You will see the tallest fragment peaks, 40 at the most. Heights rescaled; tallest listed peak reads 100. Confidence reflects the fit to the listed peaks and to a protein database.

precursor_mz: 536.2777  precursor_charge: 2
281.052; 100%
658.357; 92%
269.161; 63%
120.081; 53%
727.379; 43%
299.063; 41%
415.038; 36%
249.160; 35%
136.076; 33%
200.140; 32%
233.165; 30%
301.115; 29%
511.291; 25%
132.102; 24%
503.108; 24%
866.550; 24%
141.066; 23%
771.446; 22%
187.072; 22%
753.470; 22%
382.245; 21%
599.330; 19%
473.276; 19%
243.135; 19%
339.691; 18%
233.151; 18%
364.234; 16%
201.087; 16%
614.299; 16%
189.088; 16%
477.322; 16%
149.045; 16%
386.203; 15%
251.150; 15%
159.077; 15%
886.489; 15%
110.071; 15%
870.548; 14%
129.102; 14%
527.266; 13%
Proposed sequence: GENLFEIHI
Estimated confidence: 0.75
Alternatives: GENLFELHI, probability 0.25
These differ only by I and L, which have the same mass.
Measured neutral mass: 1070.541 Da
Fragment ions, assuming the first:
281.052; 100% ?
658.357; 92% y5
269.161; 63% y2
120.081; 53% immonium F
727.379; 43% ?
299.063; 41% ?
415.038; 36% ?
249.160; 35% ?
136.076; 33% ?
200.140; 32% ?
233.165; 30% ?
301.115; 29% b3
511.291; 25% y4
132.102; 24% y1
503.108; 24% ?
866.550; 24% ?
141.066; 23% ?
771.446; 22% y6
187.072; 22% b2
753.470; 22% ?
382.245; 21% y3
599.330; 19% ?
473.276; 19% ?
243.135; 19% ?
339.691; 18% ?
233.151; 18% ?
364.234; 16% y3-H2O
201.087; 16% ?
614.299; 16% ?
189.088; 16% ?
477.322; 16% ?
149.045; 16% ?
386.203; 15% ?
251.150; 15% y2-H2O
159.077; 15% a2
886.489; 15% ?
110.071; 15% immonium H
870.548; 14% ?
129.102; 14% ?
527.266; 13% int FEIH

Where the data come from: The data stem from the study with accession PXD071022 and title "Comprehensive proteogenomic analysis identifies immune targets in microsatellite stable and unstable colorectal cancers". The sample analysed here came from Homo sapiens. Conditions of this sample: material: primary tumor tissue (large intestine); clinical group: mucinous adenocarcinoma; extract: HLA class I peptides (W6/32 immunoprecipitation). Note that the peptides were measured with no protease digestion. Acquired on Orbitrap Ascend.